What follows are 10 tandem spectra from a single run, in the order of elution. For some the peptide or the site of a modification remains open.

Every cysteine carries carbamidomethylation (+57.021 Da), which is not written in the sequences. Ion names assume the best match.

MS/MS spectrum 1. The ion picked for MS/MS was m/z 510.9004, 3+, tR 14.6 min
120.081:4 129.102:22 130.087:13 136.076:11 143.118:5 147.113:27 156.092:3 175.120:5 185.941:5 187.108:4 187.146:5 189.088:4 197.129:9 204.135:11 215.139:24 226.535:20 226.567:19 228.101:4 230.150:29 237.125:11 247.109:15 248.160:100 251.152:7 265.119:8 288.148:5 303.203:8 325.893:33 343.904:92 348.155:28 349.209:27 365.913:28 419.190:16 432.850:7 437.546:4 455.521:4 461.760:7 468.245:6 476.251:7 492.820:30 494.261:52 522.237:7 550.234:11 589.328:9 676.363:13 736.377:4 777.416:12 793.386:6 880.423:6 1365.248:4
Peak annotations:
129.102  y1-H2O
130.087  y1-NH3
136.076  Y immonium
147.113  y1
288.148  b2
419.190  b3
522.237  a4
550.234  b4
736.377  y6
793.386  y7
880.423  y8
Interpretation: RMMMTSGSTTHYK
Est. probability: 90%
Precursor mass error: +0.3 ppm
Measured neutral mass: 1529.679 Da

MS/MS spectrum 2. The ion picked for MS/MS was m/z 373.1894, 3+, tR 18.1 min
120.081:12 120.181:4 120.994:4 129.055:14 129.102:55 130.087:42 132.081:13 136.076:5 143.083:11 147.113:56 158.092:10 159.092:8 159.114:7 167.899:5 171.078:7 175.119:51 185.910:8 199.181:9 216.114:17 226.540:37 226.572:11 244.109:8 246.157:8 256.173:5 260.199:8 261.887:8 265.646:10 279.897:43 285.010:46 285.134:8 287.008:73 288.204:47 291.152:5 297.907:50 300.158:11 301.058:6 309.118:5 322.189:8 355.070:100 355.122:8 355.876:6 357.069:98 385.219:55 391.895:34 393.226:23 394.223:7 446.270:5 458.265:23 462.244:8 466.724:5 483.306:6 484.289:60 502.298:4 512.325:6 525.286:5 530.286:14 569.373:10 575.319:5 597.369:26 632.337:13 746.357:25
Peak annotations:
120.081  F immonium
158.092  y1-NH3
159.092  W immonium
175.119  y1
246.157  y2
265.646  y4++
393.226  y3
466.724  y7++
530.286  y4
746.357  y6
Interpretation: KGWSEHFAR
Est. probability: 90%
Precursor mass error: -0.1 ppm
Measured neutral mass: 1116.546 Da

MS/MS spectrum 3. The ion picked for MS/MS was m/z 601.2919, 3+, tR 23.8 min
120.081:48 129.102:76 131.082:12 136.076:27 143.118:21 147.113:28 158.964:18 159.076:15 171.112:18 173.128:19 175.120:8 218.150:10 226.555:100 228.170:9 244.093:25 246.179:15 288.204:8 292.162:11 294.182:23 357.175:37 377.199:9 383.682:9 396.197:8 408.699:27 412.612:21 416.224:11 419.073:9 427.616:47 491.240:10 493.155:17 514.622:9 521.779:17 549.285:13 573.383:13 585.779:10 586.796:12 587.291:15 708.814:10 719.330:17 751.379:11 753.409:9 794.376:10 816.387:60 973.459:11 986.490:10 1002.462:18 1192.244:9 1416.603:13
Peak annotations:
129.102  y1-H2O
143.118  a2
147.113  y1
171.112  b2
218.150  y2
377.199  b8-NH3++
408.699  y7++
708.814  y13++
719.330  y6
816.387  y7
986.490  b10
1416.603  y13
Interpretation: VASKPGETSEPWGEEAK
Est. probability: 90%
Precursor mass error: +0.5 ppm
Measured neutral mass: 1800.854 Da

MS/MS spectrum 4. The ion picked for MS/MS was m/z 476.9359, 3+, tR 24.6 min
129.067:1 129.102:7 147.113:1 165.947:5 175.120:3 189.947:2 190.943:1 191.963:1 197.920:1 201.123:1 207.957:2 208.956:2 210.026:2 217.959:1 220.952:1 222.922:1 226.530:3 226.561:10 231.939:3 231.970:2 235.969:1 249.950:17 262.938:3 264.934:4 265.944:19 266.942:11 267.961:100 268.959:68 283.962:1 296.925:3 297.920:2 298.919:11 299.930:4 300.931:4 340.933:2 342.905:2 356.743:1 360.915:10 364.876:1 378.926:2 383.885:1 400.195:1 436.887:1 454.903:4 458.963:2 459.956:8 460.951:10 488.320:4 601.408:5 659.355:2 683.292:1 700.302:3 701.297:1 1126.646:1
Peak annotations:
175.120  y1
356.743  y6-NH3++
400.195  b3
488.320  y4
601.408  y5
700.302  b6
Interpretation: RNENADKLSLLR
Est. probability: 90%
Precursor mass error: +1.0 ppm
Measured neutral mass: 1427.786 Da

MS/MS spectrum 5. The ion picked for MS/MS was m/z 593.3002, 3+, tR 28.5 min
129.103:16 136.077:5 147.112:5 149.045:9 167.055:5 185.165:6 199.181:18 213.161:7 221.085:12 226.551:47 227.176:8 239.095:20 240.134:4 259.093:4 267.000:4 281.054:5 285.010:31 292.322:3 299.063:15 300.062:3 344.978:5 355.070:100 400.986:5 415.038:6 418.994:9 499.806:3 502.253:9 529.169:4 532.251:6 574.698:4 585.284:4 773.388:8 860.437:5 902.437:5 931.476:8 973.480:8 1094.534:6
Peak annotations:
129.103  y1-H2O
136.077  Y immonium
147.112  y1
199.181  a2
227.176  b2
502.253  y4
860.437  y7
931.476  y8
1094.534  y9
Interpretation: LLEQEAYATEKPEEK
Est. probability: 90%
Precursor mass error: +0.3 ppm
Measured neutral mass: 1776.879 Da

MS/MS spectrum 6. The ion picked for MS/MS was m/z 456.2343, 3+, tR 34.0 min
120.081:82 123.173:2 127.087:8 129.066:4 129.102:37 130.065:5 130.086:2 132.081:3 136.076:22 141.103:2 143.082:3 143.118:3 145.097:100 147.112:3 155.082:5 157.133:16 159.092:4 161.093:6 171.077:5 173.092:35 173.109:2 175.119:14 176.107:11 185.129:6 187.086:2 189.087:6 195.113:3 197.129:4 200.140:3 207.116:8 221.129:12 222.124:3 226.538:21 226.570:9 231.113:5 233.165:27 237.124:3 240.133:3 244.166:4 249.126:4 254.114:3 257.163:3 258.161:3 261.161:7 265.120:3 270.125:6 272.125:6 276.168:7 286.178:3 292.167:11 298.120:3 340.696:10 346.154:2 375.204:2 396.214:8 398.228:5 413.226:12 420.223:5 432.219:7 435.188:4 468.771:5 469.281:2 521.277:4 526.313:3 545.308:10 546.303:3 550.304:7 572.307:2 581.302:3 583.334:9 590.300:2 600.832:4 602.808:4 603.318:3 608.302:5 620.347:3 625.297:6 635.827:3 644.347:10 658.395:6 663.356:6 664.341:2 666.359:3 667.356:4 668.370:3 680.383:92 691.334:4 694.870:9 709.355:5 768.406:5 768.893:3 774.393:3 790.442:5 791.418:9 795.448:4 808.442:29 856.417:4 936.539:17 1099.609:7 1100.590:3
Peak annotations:
159.092  W immonium
175.119  y1
298.120  b2-NH3
346.154  b5-H2O++
398.228  y6++
432.219  y3
545.308  y4
658.395  y5
795.448  y6
Interpretation: QWEQHLIQER
Est. probability: 90%
Precursor mass error: +1.6 ppm
Measured neutral mass: 1365.681 Da

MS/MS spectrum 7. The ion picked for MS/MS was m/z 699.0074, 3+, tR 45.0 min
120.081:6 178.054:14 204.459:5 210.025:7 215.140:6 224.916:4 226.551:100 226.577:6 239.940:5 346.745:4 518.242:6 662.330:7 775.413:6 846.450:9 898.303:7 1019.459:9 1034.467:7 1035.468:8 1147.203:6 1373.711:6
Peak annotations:
662.330  b5
775.413  b6
846.450  b7
1019.459  y9
Interpretation: RNDIYIAMVSSTHNVCSK
Est. probability: 60%
Measured neutral mass: 2094.000 Da

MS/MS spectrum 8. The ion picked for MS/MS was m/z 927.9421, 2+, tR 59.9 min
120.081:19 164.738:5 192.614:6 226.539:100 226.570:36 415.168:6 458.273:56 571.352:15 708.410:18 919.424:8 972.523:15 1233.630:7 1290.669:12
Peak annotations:
120.081  F immonium
458.273  y4
571.352  y5
708.410  y6
919.424  precursor-NH3++
972.523  y8
1233.630  y10
1290.669  y11
Interpretation: SDFNTGNFTYHIPVSR
Est. probability: 90%
Precursor mass error: -0.0 ppm
Measured neutral mass: 1853.870 Da

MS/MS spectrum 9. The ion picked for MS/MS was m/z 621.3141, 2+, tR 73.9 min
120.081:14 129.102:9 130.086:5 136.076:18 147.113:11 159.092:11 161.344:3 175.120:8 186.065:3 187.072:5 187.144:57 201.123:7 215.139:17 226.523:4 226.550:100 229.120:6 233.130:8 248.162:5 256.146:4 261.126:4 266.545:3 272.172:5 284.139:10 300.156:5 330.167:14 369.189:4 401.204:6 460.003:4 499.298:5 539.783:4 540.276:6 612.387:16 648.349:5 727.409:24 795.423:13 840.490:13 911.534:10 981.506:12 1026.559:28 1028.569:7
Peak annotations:
120.081  F immonium
129.102  y1-H2O
130.086  y1-NH3
136.076  Y immonium
147.113  y1
159.092  W immonium
233.130  a2
248.162  y2
261.126  b2
539.783  y9++
648.349  y6
795.423  y7
981.506  y8
Interpretation: YPWFVSDVTK
Est. probability: 99%
Precursor mass error: +0.7 ppm
Measured neutral mass: 1240.614 Da
Likely co-fragmented peptide: TLDAIDLINPR (2+), giving y1 175.120, b2 215.139, y2 272.172, b3 330.167, b4 401.204, y4 499.298, y5 612.387, y6 727.409, y7 840.490, y8 911.534, y9 1026.559

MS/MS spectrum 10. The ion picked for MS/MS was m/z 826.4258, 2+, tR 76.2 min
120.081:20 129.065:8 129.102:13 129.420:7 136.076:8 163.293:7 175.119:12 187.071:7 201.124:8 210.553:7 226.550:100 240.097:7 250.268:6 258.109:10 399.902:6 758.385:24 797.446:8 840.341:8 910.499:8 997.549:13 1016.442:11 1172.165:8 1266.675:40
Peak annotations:
120.081  F immonium
129.065  b2
136.076  Y immonium
175.119  y1
240.097  b3-H2O
258.109  b3
797.446  y7
910.499  y8
997.549  y9
1266.675  y12
Interpretation: AGEQPTASLFGAYALR
Est. probability: 90%
Precursor mass error: +0.3 ppm
Measured neutral mass: 1650.837 Da

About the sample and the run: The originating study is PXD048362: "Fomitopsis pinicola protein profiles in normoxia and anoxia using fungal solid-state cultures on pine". The material is from Fomitopsis pinicola. The protein sample was treated with trypsin for digestion. Measurements were performed with Orbitrap Exploris 480 as the instrument.